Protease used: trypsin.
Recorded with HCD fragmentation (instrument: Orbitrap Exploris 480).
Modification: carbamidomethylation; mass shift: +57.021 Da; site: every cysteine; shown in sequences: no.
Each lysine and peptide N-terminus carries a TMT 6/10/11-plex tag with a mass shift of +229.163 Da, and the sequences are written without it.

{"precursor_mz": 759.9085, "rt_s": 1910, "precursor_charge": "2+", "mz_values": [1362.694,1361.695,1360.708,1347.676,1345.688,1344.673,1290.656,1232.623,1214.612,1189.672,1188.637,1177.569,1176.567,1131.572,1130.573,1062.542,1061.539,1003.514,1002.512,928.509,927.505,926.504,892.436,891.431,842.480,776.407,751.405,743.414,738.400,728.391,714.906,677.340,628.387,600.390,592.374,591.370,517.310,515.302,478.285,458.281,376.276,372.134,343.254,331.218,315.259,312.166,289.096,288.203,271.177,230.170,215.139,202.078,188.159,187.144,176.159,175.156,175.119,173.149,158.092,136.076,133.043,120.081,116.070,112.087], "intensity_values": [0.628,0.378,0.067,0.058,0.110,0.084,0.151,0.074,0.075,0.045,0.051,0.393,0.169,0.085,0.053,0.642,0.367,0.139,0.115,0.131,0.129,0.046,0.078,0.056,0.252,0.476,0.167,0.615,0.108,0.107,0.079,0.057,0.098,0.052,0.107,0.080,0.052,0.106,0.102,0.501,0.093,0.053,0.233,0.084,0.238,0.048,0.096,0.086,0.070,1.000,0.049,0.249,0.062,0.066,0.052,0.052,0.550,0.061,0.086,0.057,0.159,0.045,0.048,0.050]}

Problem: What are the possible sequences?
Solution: IN[+0.9840]GLDVCQTIR (prob. 0.99)

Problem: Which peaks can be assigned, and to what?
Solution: 230.170 (tag ion), 743.414 (b5), 175.119 (y1), 458.281 (b2), 776.407 (y6), 1061.539 (y9), 842.480 (b6), 315.259 (a1), 343.254 (b1), 1176.567 (y10), 133.043 (immonium C(cam)), 1003.514 (b7 13C), 1002.512 (b7), 515.302 (b3), 628.387 (b4), 289.096 (int(CQ)), 288.203 (y2), 158.092 (y1-NH3), 271.177 (y2-NH3), 187.144 (int(TI-CO)), 677.340 (y5), 891.431 (y7), 1130.573 (b8), 600.390 (a4), 517.310 (y4), 112.087 (immonium R-NH3), 215.139 (int(TI))

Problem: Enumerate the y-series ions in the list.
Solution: y1, y2, y4, y5, y6, y7, y9 and y10.

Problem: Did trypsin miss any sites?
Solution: No, none.